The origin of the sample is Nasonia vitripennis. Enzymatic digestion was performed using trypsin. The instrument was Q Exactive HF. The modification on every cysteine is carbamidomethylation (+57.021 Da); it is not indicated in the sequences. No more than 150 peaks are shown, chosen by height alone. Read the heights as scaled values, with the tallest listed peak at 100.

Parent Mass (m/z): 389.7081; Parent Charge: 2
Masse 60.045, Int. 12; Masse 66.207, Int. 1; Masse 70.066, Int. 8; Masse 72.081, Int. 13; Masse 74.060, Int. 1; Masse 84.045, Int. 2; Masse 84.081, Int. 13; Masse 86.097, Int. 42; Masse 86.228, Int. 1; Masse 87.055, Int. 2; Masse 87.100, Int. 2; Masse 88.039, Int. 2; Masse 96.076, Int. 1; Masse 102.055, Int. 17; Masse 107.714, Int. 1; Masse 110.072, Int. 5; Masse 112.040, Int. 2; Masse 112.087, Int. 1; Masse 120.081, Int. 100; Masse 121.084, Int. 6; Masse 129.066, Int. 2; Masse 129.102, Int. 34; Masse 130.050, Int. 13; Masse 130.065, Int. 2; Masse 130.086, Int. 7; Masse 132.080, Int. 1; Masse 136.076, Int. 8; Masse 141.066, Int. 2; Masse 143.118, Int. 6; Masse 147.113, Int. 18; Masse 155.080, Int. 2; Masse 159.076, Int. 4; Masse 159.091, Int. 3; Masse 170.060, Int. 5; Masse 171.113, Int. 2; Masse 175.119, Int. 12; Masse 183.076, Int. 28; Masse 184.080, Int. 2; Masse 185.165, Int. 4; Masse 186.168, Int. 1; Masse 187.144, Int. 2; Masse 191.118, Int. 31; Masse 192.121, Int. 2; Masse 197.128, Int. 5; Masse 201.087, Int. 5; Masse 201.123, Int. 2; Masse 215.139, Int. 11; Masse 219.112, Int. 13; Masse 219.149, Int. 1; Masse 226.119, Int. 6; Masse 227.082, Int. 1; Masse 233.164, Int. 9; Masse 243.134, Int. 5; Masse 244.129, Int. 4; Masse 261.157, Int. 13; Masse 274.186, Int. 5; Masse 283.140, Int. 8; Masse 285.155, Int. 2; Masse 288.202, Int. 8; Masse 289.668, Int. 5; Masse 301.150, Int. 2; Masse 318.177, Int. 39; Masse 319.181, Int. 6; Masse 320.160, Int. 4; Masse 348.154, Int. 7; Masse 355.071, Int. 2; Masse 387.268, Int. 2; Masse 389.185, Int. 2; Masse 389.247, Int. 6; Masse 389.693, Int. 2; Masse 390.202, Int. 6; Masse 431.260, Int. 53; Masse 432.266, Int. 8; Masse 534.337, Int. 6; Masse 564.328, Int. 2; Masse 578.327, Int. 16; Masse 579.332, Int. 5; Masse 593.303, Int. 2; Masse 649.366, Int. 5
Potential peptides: {"(ac)-SAFLGNK": "high"}
PTMs: acetylation on the N-terminus; Matched intensity: 75%; Bond coverage: 6 of 6; Protein match: Fatty acid-binding protein, muscle (100120312, A0A7M7G8Q8); Precursor neutral mass: 777.402 Da; Stretches of unproven order: none
Ions assigned: 120.081 immonium F, 431.260 y_4, 86.097 immonium L/I, 318.177 y_3, 129.102 y_1-H2O, 191.118 internal-AF-CO, 183.076 b_2-H2O, 147.113 y_1, 102.055 a_1, 578.327 y_5, 84.081 immonium K-NH3, 261.157 y_2, 130.050 b_1, 219.112 internal-AF, 60.045 immonium S, 432.266 y_4 iso1, 130.086 y_1-NH3, 348.154 b_3, 121.084 immonium F iso1, 143.118 internal-LG-CO, 319.181 y_3 iso1, 649.366 y_6, 289.668 y_5^2, 201.087 b_2, 579.332 y_5 iso1, 244.129 y_2-NH3, 320.160 a_3, 171.113 internal-LG, 192.121 internal-AF-CO iso1, 285.155 internal-LGN, 301.150 y_3-NH3, 184.080 b_2-H2O iso1, 87.055 immonium N, 87.100 immonium L/I iso1